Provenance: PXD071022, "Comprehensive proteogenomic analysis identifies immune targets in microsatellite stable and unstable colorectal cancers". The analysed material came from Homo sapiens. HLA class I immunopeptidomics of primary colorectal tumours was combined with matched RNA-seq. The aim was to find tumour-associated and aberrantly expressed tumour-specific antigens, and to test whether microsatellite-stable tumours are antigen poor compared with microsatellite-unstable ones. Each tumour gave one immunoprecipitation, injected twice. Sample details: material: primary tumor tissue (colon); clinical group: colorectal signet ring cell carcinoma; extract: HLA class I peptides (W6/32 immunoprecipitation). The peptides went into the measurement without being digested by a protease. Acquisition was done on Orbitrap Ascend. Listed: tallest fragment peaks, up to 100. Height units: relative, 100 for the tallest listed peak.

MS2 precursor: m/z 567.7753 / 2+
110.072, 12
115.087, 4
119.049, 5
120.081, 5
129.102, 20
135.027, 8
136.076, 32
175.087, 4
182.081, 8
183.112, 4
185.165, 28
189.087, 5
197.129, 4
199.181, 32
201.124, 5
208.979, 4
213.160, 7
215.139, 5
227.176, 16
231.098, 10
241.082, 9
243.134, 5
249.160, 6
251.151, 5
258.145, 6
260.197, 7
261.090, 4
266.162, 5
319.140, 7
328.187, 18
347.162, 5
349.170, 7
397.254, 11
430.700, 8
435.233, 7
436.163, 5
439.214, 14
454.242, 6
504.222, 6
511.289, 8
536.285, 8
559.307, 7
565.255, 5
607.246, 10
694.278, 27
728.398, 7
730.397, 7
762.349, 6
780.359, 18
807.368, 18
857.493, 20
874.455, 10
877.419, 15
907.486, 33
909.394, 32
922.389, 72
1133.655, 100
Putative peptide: VLDISSNSHY
Est. probability: 99%
Elemental formula: C49H75N13O18
Bonds covered: 6 of 9
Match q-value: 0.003
From protein: Toll-like receptor 7 (TLR7, Q9NYK1)
Observed mass: 1133.536 Da
Annotation:
  922.389 y(8)
  136.076 Imm-Y
  185.165 a(2)
  694.278 y(6)
  807.368 y(7)
  328.187 b(3)
  110.072 Imm-H
  607.246 y(5)
  182.081 y(1)
  213.160 b(2)
  319.140 y(2)